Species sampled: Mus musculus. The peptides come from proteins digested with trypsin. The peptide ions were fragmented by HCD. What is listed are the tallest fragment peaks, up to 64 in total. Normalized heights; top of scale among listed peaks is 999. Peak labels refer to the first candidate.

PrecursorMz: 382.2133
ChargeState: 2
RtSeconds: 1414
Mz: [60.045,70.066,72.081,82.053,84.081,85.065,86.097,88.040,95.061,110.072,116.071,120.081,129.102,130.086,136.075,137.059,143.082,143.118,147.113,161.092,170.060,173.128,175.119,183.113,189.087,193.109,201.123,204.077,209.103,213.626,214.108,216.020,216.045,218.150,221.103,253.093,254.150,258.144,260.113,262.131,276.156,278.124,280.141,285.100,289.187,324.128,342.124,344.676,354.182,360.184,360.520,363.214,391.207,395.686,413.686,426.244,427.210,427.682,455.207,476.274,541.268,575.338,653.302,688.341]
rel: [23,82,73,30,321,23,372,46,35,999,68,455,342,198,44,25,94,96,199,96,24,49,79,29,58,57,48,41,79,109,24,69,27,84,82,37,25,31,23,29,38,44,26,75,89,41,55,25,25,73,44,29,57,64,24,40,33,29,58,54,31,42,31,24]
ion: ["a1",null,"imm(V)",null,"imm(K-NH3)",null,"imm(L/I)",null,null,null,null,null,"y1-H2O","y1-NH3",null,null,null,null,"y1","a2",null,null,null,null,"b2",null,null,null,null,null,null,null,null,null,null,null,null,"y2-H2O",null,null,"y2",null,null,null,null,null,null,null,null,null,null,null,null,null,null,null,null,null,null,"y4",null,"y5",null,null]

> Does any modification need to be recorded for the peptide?
No, there is none to report.

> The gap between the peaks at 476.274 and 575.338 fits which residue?
Subtraction gives 99.064, which matches the residue mass of valine (V) (99.068).

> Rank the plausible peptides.
STVSIEK
Conf.: 90%
Likely co-fragmented peptide: HM[Oxidation]GLFDHAAK (3+, m/z 381.52): y2 218.15, b2 285.10, y3 289.19, b3 342.12, y4 426.24, b4 455.21, y6 688.34